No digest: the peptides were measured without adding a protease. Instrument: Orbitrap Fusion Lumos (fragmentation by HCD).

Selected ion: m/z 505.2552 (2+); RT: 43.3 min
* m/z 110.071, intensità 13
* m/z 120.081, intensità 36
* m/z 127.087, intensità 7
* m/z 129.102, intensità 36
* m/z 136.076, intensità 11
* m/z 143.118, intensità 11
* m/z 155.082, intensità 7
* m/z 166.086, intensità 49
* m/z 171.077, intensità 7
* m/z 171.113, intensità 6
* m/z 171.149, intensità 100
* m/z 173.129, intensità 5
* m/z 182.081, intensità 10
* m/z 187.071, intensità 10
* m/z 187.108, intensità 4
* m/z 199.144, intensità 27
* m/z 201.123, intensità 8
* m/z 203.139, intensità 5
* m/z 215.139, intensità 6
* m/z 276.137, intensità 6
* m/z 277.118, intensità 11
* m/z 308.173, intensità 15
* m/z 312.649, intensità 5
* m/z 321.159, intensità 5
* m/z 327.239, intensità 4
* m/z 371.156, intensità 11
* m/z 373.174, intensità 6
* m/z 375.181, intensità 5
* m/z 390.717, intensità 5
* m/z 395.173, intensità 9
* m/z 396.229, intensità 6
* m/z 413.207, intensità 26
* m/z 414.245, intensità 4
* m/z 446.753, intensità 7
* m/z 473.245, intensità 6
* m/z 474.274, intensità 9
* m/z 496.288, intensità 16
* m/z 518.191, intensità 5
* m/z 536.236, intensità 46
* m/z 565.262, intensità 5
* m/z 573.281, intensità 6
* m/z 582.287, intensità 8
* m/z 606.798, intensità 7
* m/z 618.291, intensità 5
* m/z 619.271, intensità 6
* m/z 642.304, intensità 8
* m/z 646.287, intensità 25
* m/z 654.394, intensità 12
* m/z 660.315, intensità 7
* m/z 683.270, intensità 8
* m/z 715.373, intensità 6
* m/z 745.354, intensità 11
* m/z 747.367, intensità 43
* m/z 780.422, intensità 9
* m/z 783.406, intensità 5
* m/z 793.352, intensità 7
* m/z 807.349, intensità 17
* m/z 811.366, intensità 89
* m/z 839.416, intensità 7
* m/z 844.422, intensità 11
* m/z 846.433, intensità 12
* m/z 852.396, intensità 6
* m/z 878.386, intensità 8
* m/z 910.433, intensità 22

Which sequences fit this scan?
VVKM(+15.99)PSGEF
Confidence: 0.99

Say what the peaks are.
| m/z | ion |
|---|---|
| 120.081 | F immonium |
| 166.086 | y1 |
| 171.149 | a2 |
| 187.071 | int GE |
| 199.144 | b2 |
| 276.137 | int KM(+15.99) |
| 277.118 | y2-H2O |
| 327.239 | b3 |
| 371.156 | int PSGE |
| 474.274 | b4 |
| 536.236 | y5 |
| 619.271 | y6-CH4SO |
| 683.270 | y6 |
| 747.367 | y7-CH4SO |
| 780.422 | b8-CH4SO |
| 793.352 | y7-H2O |
| 811.366 | y7 |
| 844.422 | b8 |
| 846.433 | y8-CH4SO |
| 910.433 | y8 |

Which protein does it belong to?
Proliferating cell nuclear antigen (PCNA, P12004), residues 136 to 144.

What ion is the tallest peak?
The m/z 171.149 peak is a2, meaning the first 2 residues (VV), charge 1+, minus CO.

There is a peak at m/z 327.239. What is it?
The peak at m/z 327.239 is b3: the first 3 residues (VVK), charge 1+.

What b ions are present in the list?
b2, b3, b4 and b8.